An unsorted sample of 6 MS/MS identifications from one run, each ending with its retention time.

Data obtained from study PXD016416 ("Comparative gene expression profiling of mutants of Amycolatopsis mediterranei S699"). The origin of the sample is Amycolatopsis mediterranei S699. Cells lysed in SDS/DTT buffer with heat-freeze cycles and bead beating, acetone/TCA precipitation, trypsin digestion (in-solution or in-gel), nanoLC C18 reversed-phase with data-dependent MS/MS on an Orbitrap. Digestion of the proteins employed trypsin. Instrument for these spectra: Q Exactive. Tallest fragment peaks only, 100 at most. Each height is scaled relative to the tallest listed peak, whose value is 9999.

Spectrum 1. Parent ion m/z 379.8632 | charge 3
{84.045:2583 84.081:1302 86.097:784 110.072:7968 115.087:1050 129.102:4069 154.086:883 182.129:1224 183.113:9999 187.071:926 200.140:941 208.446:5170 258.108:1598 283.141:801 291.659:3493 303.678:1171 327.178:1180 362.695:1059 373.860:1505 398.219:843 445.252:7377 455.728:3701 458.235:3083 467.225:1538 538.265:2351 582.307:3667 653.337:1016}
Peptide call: QVDAAAHAQAR
P(correct): 99%
Marked peaks: 84.045 immonium Q-17 | 110.072 immonium H | 187.071 internal DA | 200.140 a2 | 258.108 internal DAA | 283.141 y5-17^2 | 291.659 y5^2 | 327.178 y6^2 | 362.695 y7^2 | 373.860 p-18^3 | 398.219 y8^2 | 445.252 y4 | 455.728 y9^2 | 467.225 b5-18 | 538.265 b6-18 | 582.307 y5 | 653.337 y6
RT (min): 20.6

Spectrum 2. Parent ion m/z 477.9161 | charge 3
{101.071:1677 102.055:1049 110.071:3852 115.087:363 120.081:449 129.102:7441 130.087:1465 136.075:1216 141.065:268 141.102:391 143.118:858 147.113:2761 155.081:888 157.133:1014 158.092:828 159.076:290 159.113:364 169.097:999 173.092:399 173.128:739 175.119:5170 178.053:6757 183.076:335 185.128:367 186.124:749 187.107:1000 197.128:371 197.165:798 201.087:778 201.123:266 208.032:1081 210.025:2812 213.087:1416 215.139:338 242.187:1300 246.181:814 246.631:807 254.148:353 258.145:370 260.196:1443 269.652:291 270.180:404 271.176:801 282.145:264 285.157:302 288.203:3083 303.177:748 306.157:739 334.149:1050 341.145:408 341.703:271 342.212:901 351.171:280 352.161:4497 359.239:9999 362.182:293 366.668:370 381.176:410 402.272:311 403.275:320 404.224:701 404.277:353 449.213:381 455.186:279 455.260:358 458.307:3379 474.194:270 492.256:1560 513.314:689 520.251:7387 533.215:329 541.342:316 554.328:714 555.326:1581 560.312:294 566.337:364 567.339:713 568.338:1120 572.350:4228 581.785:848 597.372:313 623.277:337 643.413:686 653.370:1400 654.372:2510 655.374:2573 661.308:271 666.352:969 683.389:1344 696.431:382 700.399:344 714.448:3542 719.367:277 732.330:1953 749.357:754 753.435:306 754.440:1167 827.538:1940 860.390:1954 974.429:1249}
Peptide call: DVHPAPDQNVALR
P(correct): 99%
Marked peaks: 101.071 immonium Q | 110.071 immonium H | 141.102 internal PA-28 | 157.133 internal AL-28 | 158.092 y1-17 | 169.097 internal PA | 175.119 y1 | 185.128 internal AL | 187.107 a2 | 213.087 internal PD | 271.176 y2-17 | 285.157 internal NVA | 288.203 y2 | 306.157 internal HPA | 334.149 b3-18 | 341.145 internal PDQ | 342.212 y3-17 | 352.161 b3 | 359.239 y3 | 366.668 b7^2 | 381.176 internal PAPD | 449.213 b4 | 455.186 internal PDQN | 458.307 y4 | 492.256 a5 | 520.251 b5 | 555.326 y5-17 | 572.350 y5 | 623.277 internal PAPDQN | 683.389 y6-17 | 732.330 b7 | 860.390 b8 | 974.429 b9
RT (min): 30.4

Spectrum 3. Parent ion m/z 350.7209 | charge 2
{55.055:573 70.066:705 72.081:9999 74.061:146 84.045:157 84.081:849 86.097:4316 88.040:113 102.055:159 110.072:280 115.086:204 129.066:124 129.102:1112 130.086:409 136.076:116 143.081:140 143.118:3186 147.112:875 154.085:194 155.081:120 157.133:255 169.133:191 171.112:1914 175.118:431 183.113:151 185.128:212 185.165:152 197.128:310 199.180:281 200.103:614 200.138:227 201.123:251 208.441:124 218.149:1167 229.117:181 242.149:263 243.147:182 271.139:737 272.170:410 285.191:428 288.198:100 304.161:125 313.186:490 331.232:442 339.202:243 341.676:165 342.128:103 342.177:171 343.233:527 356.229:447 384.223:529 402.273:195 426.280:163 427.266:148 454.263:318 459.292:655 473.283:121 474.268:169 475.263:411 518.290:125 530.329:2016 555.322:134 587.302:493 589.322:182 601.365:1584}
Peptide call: VAAGALAK
P(correct): 99%
Marked peaks: 72.081 immonium V | 84.081 immonium K-17 | 86.097 immonium L/I | 115.086 internal AA-28 | 129.066 internal AG | 129.102 y1-18 | 130.086 y1-17 | 143.081 internal AA | 143.118 a2 | 147.112 y1 | 157.133 internal AL-28 | 171.112 b2 | 185.128 internal AL | 200.103 internal AAG | 200.138 y2-18 | 201.123 y2-17 | 218.149 y2 | 242.149 b3 | 271.139 internal AAGA | 313.186 internal AGAL | 331.232 y3 | 402.273 y4 | 459.292 y5 | 530.329 y6 | 601.365 y7
RT (min): 29.3

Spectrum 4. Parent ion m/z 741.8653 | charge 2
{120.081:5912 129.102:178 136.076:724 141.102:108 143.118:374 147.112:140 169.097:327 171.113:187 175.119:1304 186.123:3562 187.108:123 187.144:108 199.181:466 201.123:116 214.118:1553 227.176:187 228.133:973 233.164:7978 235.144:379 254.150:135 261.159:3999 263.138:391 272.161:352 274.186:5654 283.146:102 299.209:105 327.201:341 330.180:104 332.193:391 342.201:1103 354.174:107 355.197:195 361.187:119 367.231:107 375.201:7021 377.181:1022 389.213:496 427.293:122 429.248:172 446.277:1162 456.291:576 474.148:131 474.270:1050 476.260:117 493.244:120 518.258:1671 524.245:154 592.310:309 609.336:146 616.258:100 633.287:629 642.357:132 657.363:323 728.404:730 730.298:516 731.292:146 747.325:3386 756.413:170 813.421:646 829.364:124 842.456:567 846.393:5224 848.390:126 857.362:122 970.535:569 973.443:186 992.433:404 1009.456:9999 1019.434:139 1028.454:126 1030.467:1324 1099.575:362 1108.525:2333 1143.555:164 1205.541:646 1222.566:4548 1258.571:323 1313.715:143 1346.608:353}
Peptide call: FINVYVNDEDVR
P(correct): 99%
Marked peaks: 120.081 immonium F | 136.076 immonium Y | 175.119 y1 | 186.123 internal NV-28 | 214.118 internal NV | 228.133 internal IN | 233.164 a2 | 235.144 internal VY-28 | 261.159 b2 | 263.138 internal VY | 274.186 y2 | 327.201 internal INV | 375.201 b3 | 377.181 internal NVY | 389.213 y3 | 446.277 a4 | 474.148 internal NDED | 474.270 b4 | 518.258 y4 | 616.258 y5-17 | 633.287 y5 | 730.298 y6-17 | 747.325 y6 | 829.364 y7-17 | 846.393 y7 | 992.433 y8-17 | 1009.456 y8 | 1108.525 y9 | 1205.541 y10-17 | 1222.566 y10
RT (min): 49.4

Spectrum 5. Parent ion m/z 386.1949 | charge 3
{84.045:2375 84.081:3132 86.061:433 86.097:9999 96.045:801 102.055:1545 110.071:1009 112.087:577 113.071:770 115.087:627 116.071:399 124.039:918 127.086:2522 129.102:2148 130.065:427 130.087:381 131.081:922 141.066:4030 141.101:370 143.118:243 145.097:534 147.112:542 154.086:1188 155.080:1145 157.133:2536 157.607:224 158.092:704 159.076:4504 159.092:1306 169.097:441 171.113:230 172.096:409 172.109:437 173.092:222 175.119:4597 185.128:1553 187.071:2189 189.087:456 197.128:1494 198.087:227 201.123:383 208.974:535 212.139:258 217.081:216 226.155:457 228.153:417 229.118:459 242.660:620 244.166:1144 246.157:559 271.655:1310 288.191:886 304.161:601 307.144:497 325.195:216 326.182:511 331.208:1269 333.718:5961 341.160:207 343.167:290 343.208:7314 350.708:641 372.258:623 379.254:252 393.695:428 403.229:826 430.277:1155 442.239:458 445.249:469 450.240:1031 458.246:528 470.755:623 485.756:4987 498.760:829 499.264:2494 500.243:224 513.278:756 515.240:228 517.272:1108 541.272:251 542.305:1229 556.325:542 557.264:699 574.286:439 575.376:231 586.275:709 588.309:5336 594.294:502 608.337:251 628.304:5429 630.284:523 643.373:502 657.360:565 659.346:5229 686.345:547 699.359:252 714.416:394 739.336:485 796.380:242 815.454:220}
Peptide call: GEALRGDDPAR
P(correct): 99%
Marked peaks: 84.045 immonium E-18 | 86.097 immonium L/I | 102.055 immonium E | 112.087 immonium R-17 | 158.092 y1-17 | 159.076 a2 | 172.109 y3^2 | 175.119 y1 | 187.071 b2 | 246.157 y2 | 325.195 y3-18 | 326.182 y3-17 | 343.208 y3 | 393.695 y7^2 | 442.239 internal LRGD | 450.240 y8^2 | 485.756 y9^2 | 541.272 y10-18^2 | 630.284 y6
RT (min): 23.1

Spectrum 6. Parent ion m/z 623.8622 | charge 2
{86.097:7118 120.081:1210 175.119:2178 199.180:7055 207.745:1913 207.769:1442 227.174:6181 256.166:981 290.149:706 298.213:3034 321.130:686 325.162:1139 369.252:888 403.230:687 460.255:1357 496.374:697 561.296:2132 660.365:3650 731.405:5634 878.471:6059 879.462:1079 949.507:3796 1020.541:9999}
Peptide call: LLAAFAVTGLDR
P(correct): 99%
Marked peaks: 86.097 immonium L/I | 120.081 immonium F | 175.119 y1 | 199.180 a2 | 227.174 b2 | 256.166 internal LAA | 290.149 y2 | 298.213 b3 | 369.252 b4 | 403.230 y3 | 460.255 y4 | 561.296 y5 | 660.365 y6 | 731.405 y7 | 878.471 y8 | 949.507 y9 | 1020.541 y10
RT (min): 49.7